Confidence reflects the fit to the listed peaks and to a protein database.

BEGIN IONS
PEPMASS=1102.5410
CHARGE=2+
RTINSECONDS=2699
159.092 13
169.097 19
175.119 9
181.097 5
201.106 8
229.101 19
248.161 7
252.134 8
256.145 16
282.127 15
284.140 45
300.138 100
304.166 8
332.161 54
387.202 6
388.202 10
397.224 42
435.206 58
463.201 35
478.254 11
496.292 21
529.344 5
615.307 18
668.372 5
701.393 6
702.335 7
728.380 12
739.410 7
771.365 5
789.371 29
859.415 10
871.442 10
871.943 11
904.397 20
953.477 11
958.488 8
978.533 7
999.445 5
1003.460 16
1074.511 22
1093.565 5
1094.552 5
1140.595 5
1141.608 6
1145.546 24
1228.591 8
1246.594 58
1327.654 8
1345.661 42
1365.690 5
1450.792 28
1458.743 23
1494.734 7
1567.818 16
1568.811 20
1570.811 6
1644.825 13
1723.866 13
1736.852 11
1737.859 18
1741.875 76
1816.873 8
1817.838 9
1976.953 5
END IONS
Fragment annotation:
ion	m/z
y2 +TK	248.161
y4 +TE	478.254
y5 +H	615.307
y6 +S	702.335
y7 +S	789.371
y8 +D	904.397
y9 +V	1003.460
y10 +A	1074.511
y11 +A	1145.546
y12 +T	1246.594
y13 +V	1345.661
y14 +L	1458.743
y15 +W	1644.825
y16 +P	1741.875
y16++	871.442
b2 +MP	229.101
b3 +A	300.138
b4 +Y	463.201
b7 +PWL	859.415
b8 +V	958.488
y7-H2O	771.365
y12-H2O	1228.591
y13-H2O	1327.654
y16-H2O	1723.866
b3-H2O	282.127
a2	201.106
a4	435.206
int(PA)	169.097
int(PW-CO)	256.145
int(PW)	284.140
int(PAY)	332.161
int(PWL)	397.224
int(PWLV)	496.292
int(PWLVTA)	668.372
int(PAYPWL)	728.380
imm. W	159.092
y16++ 13C	871.943
Best hit: MPAYPWLVTAAVDSSHTETK - 99%
Modified residues: none
Elemental formula: C99H150N24O31S
Calculated mass: 2203.0620 Da
Order not shown by the fragments: M1-P2, T17-E18, T19-K20

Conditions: The peptides result from digestion with trypsin. Acquisition instrument: Q Exactive.